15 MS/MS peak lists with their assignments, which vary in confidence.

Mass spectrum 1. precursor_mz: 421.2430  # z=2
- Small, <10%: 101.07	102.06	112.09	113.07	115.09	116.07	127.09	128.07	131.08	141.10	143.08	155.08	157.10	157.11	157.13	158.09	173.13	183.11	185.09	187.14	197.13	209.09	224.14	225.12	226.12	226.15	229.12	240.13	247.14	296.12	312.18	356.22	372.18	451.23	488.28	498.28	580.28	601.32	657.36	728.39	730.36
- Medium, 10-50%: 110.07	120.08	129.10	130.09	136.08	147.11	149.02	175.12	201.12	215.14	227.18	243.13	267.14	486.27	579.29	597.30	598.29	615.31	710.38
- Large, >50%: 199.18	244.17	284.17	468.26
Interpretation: LEIVDRP, low, 40%; alternatively other, low, 60%
Peak annotations: 116.07 = y(1) | 486.27 = y(4) | 728.39 = y(6) | 243.13 = b(2) | 356.22 = b(3) | 468.26 = y(4)-H2O | 710.38 = y(6)-H2O | 225.12 = b(2)-H2O | 215.14 = a(2) | 102.06 = immonium E | 112.09 = immonium R-NH3

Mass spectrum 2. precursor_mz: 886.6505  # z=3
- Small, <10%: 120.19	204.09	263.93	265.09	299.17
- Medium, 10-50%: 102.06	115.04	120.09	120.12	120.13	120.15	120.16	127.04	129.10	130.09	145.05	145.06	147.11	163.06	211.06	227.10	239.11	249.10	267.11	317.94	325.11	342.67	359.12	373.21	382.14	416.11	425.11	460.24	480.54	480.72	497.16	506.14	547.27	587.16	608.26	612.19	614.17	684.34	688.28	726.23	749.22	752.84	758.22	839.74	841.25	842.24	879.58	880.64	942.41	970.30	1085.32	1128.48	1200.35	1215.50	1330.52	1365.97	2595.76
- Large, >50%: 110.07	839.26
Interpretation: HEDN(deam)DDDQDDENSGEEEHSSPEK, high, 98%
PTMs: deamidation on N4
Bond coverage: 16 of 22
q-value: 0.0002
Residues whose order the peaks leave open: H1-E2, E11-N12, G14-E15, P21-E22
Peak annotations: 147.11 = y(1) | 373.21 = y(3) | 460.24 = y(4) | 547.27 = y(5) | 684.34 = y(6) | 342.67 = y(6)^2 | 942.41 = y(8) | 1128.48 = y(10) | 1215.50 = y(11) | 608.26 = y(11)^2 | 267.11 = b(2) | 382.14 = b(3) | 497.16 = b(4) | 612.19 = b(5) | 842.24 = b(7) | 970.30 = b(8) | 1085.32 = b(9) | 1200.35 = b(10) | 129.10 = y(1)-H2O | 130.09 = y(1)-NH3 | 249.10 = b(2)-H2O | 239.11 = a(2) | 880.64 = p-H2O^3 | 145.06 = internal SG | 227.10 = internal PE | 359.12 = internal DDQ | 102.06 = immonium E | 110.07 = immonium H

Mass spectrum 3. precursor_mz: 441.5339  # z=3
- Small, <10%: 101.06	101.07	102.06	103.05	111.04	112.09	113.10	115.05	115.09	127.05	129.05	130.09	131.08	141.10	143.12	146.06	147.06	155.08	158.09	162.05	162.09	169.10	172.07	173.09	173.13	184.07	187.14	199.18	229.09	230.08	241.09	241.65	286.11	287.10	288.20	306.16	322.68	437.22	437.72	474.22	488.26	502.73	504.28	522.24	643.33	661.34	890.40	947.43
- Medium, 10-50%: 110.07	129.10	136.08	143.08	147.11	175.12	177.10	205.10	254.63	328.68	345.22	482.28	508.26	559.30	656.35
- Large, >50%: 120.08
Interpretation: unidentified

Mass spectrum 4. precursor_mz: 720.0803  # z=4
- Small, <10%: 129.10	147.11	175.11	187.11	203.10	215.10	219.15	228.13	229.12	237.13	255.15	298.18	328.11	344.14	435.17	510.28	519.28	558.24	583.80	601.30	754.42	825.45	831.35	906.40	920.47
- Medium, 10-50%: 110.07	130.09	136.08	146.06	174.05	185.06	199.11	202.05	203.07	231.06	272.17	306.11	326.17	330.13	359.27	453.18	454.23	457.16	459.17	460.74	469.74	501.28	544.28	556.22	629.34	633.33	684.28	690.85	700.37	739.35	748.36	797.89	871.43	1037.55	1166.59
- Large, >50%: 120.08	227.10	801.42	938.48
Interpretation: DDPEVQFSW(diox)FVDDVEVHTAQTQPR, fairly high, 85%; alternatively other, very low, 15%
PTMs: dioxidation on W9
Bond coverage: 19 of 23
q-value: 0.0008
Residues whose order the peaks leave open: S8-W9, T21-Q22, P23-R24
Peak annotations: 272.17 = y(2) | 501.28 = y(4) | 629.34 = y(5) | 700.37 = y(6) | 801.42 = y(7) | 938.48 = y(8) | 469.74 = y(8)^2 | 1037.55 = y(9) | 519.28 = y(9)^2 | 1166.59 = y(10) | 583.80 = y(10)^2 | 633.33 = y(11)^2 | 690.85 = y(12)^2 | 748.36 = y(13)^2 | 797.89 = y(14)^2 | 871.43 = y(15)^2 | 231.06 = b(2) | 328.11 = b(3) | 457.16 = b(4) | 556.22 = b(5) | 684.28 = b(6) | 831.35 = b(7) | 255.15 = y(2)-NH3 | 920.47 = y(8)-H2O | 460.74 = y(8)-H2O^2 | 510.28 = y(9)-H2O^2 | 739.35 = y(13)-H2O^2 | 203.07 = a(2) | 187.11 = internal VD-CO | 199.11 = internal PE-CO | 215.10 = internal VD | 227.10 = internal PE | 228.13 = internal VQ | 229.12 = internal EV | 237.13 = internal VH | 306.11 = internal SW(diox) | 326.17 = internal PEV | 330.13 = internal VDD | 344.14 = internal DVE | 435.17 = internal FSW(diox)-H2O | 453.18 = internal FSW(diox) | 454.23 = internal PEVQ | 459.17 = internal DDVE | 601.30 = internal PEVQF | 110.07 = immonium H | 120.08 = immonium F

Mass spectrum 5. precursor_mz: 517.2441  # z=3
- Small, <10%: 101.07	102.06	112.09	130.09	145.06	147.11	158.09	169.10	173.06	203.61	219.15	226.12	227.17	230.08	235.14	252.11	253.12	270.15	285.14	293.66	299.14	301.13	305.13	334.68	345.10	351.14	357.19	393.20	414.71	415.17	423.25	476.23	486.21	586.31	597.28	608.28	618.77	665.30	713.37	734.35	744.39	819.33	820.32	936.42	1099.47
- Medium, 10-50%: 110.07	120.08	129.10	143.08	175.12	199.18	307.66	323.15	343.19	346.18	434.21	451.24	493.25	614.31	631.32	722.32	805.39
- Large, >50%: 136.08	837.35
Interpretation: KANHYVN(deam)GGDFGNR, high, 99%
PTMs: deamidation on N7
Bond coverage: 10 of 13
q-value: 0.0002
Residues whose order the peaks leave open: K1-N3, G12-N13
Peak annotations: 175.12 = y(1) | 346.18 = y(3) | 493.25 = y(4) | 608.28 = y(5) | 665.30 = y(6) | 722.32 = y(7) | 837.35 = y(8) | 936.42 = y(9) | 1099.47 = y(10) | 618.77 = y(11)^2 | 451.24 = b(4) | 226.12 = b(4)^2 | 614.31 = b(5) | 307.66 = b(5)^2 | 713.37 = b(6) | 357.19 = b(6)^2 | 414.71 = b(7)^2 | 158.09 = y(1)-NH3 | 476.23 = y(4)-NH3 | 819.33 = y(8)-H2O | 820.32 = y(8)-NH3 | 434.21 = b(4)-NH3 | 597.28 = b(5)-NH3 | 299.14 = b(5)-NH3^2 | 423.25 = a(4) | 586.31 = a(5) | 145.06 = internal N(deam)G-CO | 173.06 = internal N(deam)G | 230.08 = internal N(deam)GG | 252.11 = internal NH | 301.13 = internal HY | 323.15 = internal ANH | 345.10 = internal N(deam)GGD | 415.17 = internal NHY | 486.21 = internal ANHY | 110.07 = immonium H | 112.09 = immonium R-NH3 | 120.08 = immonium F | 136.08 = immonium Y

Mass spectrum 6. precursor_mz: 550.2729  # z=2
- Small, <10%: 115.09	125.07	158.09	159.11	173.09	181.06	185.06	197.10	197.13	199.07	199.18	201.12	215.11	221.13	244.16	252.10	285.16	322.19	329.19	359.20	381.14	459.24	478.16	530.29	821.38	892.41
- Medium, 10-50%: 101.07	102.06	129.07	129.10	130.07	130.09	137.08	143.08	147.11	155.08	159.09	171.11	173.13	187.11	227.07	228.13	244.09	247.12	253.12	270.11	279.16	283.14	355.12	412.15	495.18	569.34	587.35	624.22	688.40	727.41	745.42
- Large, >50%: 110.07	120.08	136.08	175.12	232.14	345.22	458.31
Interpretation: ED(-h2o)QGTEILGR, medium, 65%; alternatively E(-h2o)DQGTEILGR, very low, 20%
Peak annotations for the first candidate: 175.12 = y(1) | 232.14 = y(2) | 345.22 = y(3) | 458.31 = y(4) | 587.35 = y(5) | 688.40 = y(6) | 745.42 = y(7) | 227.07 = b(2) | 355.12 = b(3) | 412.15 = b(4) | 158.09 = y(1)-NH3 | 215.11 = y(2)-NH3 | 569.34 = y(5)-H2O | 727.41 = y(7)-H2O | 495.18 = b(5)-H2O | 624.22 = b(6)-H2O | 102.06 = a(1) | 199.07 = a(2) | 101.07 = immonium Q

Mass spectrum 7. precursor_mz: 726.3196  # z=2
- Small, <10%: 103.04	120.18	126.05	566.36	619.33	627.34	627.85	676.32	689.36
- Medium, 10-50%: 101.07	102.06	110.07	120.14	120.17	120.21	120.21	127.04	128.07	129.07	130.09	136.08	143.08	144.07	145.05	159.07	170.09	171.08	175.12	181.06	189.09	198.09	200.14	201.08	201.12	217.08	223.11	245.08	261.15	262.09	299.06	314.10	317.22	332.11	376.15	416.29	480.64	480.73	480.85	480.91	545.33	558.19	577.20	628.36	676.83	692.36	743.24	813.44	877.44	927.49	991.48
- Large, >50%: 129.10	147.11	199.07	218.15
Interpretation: DTDENGQM(ox)EVVAK, high, 99%
PTMs: oxidation on M8
Bond coverage: 10 of 12
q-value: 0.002
Residues whose order the peaks leave open: D1-T2, G6-Q7
Peak annotations: 147.11 = y(1) | 218.15 = y(2) | 317.22 = y(3) | 416.29 = y(4) | 545.33 = y(5) | 692.36 = y(6) | 877.44 = y(8) | 991.48 = y(9) | 217.08 = b(2) | 332.11 = b(3) | 129.10 = y(1)-H2O | 130.09 = y(1)-NH3 | 200.14 = y(2)-H2O | 201.12 = y(2)-NH3 | 927.49 = y(9)-CH4SO | 199.07 = b(2)-H2O | 314.10 = b(3)-H2O | 189.09 = a(2) | 245.08 = internal DE | 376.15 = internal M(ox)EV | 101.07 = immonium Q | 102.06 = immonium E

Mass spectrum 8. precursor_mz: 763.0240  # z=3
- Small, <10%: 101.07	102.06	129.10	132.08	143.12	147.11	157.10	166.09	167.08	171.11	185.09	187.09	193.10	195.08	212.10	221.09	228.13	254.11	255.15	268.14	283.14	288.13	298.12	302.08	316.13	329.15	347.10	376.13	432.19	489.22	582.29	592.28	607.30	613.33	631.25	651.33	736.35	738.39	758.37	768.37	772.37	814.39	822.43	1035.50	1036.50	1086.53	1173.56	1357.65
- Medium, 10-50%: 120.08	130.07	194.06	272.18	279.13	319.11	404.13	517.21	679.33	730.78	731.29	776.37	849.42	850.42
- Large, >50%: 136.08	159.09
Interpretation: N(deam)LDTPDVTEKLAM(ox)EEENPPK, very low, 25%; alternatively NLDTPDVTEKLAM(ox)EEENPPK as its M+1 isotope, very low, 5%; alternatively other, medium, 70%
Peak annotations for the first candidate: 147.11 = y(1) | 171.11 = y(3)^2 | 228.13 = y(4)^2 | 1173.56 = y(10) | 651.33 = y(11)^2 | 1086.53 = y(19)^2 | 129.10 = y(1)-H2O | 102.06 = immonium E

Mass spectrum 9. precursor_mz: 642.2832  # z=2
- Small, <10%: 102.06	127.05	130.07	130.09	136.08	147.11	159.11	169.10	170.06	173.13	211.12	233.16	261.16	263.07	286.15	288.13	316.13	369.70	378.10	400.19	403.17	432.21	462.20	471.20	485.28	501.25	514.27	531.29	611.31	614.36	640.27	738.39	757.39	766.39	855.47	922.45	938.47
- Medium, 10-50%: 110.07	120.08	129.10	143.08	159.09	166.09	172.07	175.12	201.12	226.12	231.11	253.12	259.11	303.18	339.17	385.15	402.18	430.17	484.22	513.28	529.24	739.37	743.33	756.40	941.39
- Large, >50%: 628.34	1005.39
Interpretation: RENLDDM(ox)DLF, high, 99%
PTMs: oxidation on M7
Bond coverage: 6 of 9
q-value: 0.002
Residues whose order the peaks leave open: R1-E2, M7-D8
Peak annotations: 166.09 = y(1) | 286.15 = b(2) | 400.19 = b(3) | 513.28 = b(4) | 743.33 = b(6) | 1005.39 = b(8) | 261.16 = y(2)-H2O | 941.39 = b(8)-CH4SO | 485.28 = a(4) | 102.06 = immonium E | 120.08 = immonium F

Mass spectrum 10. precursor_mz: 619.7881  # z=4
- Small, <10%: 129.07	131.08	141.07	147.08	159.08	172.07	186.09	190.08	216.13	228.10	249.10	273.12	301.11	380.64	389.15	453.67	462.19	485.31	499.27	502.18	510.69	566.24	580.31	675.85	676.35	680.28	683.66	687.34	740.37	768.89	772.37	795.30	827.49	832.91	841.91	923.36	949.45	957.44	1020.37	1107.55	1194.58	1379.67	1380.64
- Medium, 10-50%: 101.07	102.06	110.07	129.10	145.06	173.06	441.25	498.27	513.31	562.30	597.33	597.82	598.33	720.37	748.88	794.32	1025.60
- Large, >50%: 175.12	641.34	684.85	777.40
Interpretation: none found

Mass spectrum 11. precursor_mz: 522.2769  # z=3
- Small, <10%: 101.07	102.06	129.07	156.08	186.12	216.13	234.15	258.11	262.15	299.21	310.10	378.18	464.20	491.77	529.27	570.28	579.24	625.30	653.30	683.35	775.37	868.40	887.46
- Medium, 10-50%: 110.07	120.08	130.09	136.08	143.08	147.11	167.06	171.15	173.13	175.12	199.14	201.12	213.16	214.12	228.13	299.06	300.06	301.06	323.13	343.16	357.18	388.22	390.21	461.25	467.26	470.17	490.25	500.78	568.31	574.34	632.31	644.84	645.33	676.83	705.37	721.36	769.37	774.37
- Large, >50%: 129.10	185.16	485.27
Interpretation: VLGGVEQIHM(ox)PPGSK, high, 98%
PTMs: oxidation on M10
Bond coverage: 8 of 14
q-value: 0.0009
Residues whose order the peaks leave open: V1-L2, G3-V5, E6-I8, P12-G13
Peak annotations: 147.11 = y(1) | 234.15 = y(2) | 388.22 = y(4) | 485.27 = y(5) | 632.31 = y(6) | 769.37 = y(7) | 570.28 = y(10)^2 | 676.83 = y(13)^2 | 213.16 = b(2) | 467.26 = b(9)^2 | 129.10 = y(1)-H2O | 130.09 = y(1)-NH3 | 216.13 = y(2)-H2O | 568.31 = y(6)-CH4SO | 705.37 = y(7)-CH4SO | 644.84 = y(13)-CH4SO^2 | 185.16 = a(2) | 214.12 = internal GGV | 228.13 = internal LGG | 343.16 = internal GGVE | 357.18 = internal VEQ | 101.07 = immonium Q | 102.06 = immonium E | 110.07 = immonium H | 645.33 = y(13)-CH4SO^2 13C

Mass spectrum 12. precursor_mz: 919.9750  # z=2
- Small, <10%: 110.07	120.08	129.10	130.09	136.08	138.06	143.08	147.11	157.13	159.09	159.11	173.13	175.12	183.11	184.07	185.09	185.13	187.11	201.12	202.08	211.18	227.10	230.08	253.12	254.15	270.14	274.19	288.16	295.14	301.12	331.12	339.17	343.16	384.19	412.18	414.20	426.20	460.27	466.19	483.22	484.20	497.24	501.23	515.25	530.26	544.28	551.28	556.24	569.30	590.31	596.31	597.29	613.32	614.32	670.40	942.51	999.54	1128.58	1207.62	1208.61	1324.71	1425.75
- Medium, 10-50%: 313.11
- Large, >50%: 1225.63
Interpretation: ALN(deam)NTVPEGGSQPIWVR, low, 50%; alternatively ALNN(deam)TVPEGGSQPIWVR, low, 50%
Peak annotations for the first candidate: 175.12 = y(1) | 274.19 = y(2) | 460.27 = y(3) | 670.40 = y(5) | 942.51 = y(8) | 999.54 = y(9) | 1128.58 = y(10) | 1225.63 = y(11) | 613.32 = y(11)^2 | 1324.71 = y(12) | 1425.75 = y(13) | 185.13 = b(2) | 414.20 = b(4) | 515.25 = b(5) | 614.32 = b(6) | 1207.62 = y(11)-H2O | 1208.61 = y(11)-NH3 | 497.24 = b(5)-H2O | 596.31 = b(6)-H2O | 597.29 = b(6)-NH3 | 157.13 = a(2) | 173.13 = internal TV-CO | 183.11 = internal TV-H2O | 184.07 = internal GGS-H2O | 201.12 = internal TV | 202.08 = internal GGS | 227.10 = internal PE | 230.08 = internal N(deam)N | 313.11 = internal N(deam)NT-H2O | 331.12 = internal N(deam)NT | 343.16 = internal LN(deam)N | 556.24 = internal PEGGSQ | 159.09 = immonium W

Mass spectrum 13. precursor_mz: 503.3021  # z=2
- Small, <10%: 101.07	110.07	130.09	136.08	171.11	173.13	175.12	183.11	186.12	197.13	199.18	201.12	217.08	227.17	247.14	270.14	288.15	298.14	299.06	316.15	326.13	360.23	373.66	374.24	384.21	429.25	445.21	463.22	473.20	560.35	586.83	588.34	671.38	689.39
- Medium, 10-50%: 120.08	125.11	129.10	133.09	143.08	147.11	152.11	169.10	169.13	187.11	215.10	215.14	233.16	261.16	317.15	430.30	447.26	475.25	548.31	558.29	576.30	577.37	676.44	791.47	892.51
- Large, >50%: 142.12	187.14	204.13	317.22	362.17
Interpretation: LTN(deam)VFIIGK, high, 99%
PTMs: deamidation on N3
Bond coverage: 8 of 8
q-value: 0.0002
Residues whose order the peaks leave open: none
Peak annotations: 147.11 = y(1) | 204.13 = y(2) | 317.22 = y(3) | 430.30 = y(4) | 577.37 = y(5) | 676.44 = y(6) | 791.47 = y(7) | 892.51 = y(8) | 215.14 = b(2) | 576.30 = b(5) | 689.39 = b(6) | 129.10 = y(1)-H2O | 130.09 = y(1)-NH3 | 186.12 = y(2)-H2O | 187.11 = y(2)-NH3 | 560.35 = y(5)-NH3 | 197.13 = b(2)-H2O | 558.29 = b(5)-H2O | 671.38 = b(6)-H2O | 187.14 = a(2) | 548.31 = a(5) | 171.11 = internal IG | 199.18 = internal II-CO | 215.10 = internal N(deam)V | 217.08 = internal TN(deam) | 227.17 = internal II | 233.16 = internal FI-CO | 247.14 = internal VF | 261.16 = internal FI | 298.14 = internal TN(deam)V-H2O | 316.15 = internal TN(deam)V | 360.23 = internal VFI | 362.17 = internal N(deam)VF | 374.24 = internal FII | 463.22 = internal TN(deam)VF | 475.25 = internal N(deam)VFI | 120.08 = immonium F

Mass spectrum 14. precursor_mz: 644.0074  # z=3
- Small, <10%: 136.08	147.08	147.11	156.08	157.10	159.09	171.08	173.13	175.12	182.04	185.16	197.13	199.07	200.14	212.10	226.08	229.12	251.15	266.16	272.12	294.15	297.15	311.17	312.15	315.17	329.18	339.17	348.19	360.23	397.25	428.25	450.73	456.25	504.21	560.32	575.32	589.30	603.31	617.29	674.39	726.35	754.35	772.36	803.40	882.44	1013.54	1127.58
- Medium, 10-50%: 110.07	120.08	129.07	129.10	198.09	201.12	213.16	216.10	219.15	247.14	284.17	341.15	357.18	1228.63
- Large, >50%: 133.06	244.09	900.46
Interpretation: N(deam)QIVFVTNLPNEYLHK, fairly high, 95%
PTMs: deamidation on N1
Bond coverage: 13 of 15
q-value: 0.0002
Residues whose order the peaks leave open: N1-Q2, N11-E12
Peak annotations: 147.11 = y(1) | 284.17 = y(2) | 397.25 = y(3) | 560.32 = y(4) | 803.40 = y(6) | 900.46 = y(7) | 450.73 = y(7)^2 | 1013.54 = y(8) | 1127.58 = y(9) | 1228.63 = y(10) | 244.09 = b(2) | 357.18 = b(3) | 456.25 = b(4) | 603.31 = b(5) | 129.10 = y(1)-H2O | 266.16 = y(2)-H2O | 882.44 = y(7)-H2O | 226.08 = b(2)-H2O | 339.17 = b(3)-H2O | 216.10 = a(2) | 329.18 = a(3) | 428.25 = a(4) | 575.32 = a(5) | 173.13 = internal VT-CO | 185.16 = internal IV-CO | 201.12 = internal VT | 212.10 = internal PN | 213.16 = internal IV | 219.15 = internal VF-CO | 247.14 = internal VF | 251.15 = internal LH | 297.15 = internal VTN-H2O | 315.17 = internal VTN | 341.15 = internal PNE | 348.19 = internal FVT | 360.23 = internal IVF | 504.21 = internal PNEY | 617.29 = internal PNEYL | 754.35 = internal PNEYLH | 110.07 = immonium H | 120.08 = immonium F | 136.08 = immonium Y

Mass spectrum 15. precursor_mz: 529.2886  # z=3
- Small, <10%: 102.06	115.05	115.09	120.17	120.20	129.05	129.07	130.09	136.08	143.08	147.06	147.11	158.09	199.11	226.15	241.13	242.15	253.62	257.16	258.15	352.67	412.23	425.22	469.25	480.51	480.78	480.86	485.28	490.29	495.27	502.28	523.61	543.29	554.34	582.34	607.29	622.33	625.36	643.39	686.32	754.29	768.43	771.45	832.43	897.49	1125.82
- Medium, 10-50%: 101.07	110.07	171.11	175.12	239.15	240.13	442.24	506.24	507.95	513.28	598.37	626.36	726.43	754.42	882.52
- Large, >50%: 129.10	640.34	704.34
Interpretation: RTPGTLQKPTPSM(ox)R, fairly high, 95%
PTMs: oxidation on M13
Bond coverage: 9 of 13
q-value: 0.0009
Residues whose order the peaks leave open: R1-T2, P3-G4, P11-M13
Peak annotations: 175.12 = y(1) | 506.24 = y(4) | 253.62 = y(4)^2 | 607.29 = y(5) | 704.34 = y(6) | 352.67 = y(6)^2 | 832.43 = y(7) | 258.15 = b(2) | 412.23 = b(4) | 513.28 = b(5) | 626.36 = b(6) | 754.42 = b(7) | 882.52 = b(8) | 490.29 = b(9)^2 | 158.09 = y(1)-NH3 | 442.24 = y(4)-CH4SO | 543.29 = y(5)-CH4SO | 640.34 = y(6)-CH4SO | 686.32 = y(6)-H2O | 768.43 = y(7)-CH4SO | 241.13 = b(2)-NH3 | 495.27 = b(5)-H2O | 485.28 = a(5) | 598.37 = a(6) | 726.43 = a(7) | 507.95 = p-CH4SO^3 | 523.61 = p-NH3^3 | 625.36 = internal PGTLQK | 101.07 = immonium Q

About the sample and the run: Species of origin: Drosophila melanogaster. Protein digestion was performed with trypsin. Fragment spectra were generated by HCD and measured on Q Exactive.